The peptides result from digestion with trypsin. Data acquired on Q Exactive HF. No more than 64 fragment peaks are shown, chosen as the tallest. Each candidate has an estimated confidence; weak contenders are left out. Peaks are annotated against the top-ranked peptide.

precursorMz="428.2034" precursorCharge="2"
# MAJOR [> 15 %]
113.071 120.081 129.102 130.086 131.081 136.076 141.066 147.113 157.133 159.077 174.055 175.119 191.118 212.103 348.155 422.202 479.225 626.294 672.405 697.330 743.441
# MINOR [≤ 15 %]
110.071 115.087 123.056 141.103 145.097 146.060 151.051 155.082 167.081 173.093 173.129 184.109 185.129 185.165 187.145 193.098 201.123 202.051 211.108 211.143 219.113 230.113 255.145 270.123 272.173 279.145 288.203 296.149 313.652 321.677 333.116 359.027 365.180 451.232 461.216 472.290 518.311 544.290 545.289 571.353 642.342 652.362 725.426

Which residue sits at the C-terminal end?
K, lysine.

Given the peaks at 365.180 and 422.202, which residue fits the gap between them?
Observed difference: 57.022. Matching residue: glycine (G). Residue mass: 57.021.

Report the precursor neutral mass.
That works out to 854.392 Da: (m/z − 1.00728) × 2.

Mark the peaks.
147.113 (y1), 365.180 (y2), 422.202 (y3), 479.225 (y4), 626.294 (y5), 313.652 (y5^2), 697.330 (y6), 159.077 (b2), 230.113 (b3), 129.102 (y1-H2O), 130.086 (y1-NH3), 348.155 (y2-NH3), 461.216 (y4-H2O), 141.066 (b2-H2O), 212.103 (b3-H2O), 131.081 (a2), 145.097 (int TA-CO), 155.082 (int TA-H2O), 173.093 (int TA), 191.118 (int AF-CO), 219.113 (int AF), 120.081 (immonium F)

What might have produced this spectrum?
- GTAFGGW[Dioxidation]K (confidence 0.90)

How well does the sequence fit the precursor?
Since the calculated m/z is 428.2034, the error works out to 0.0 ppm.

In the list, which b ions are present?
b2 and b3.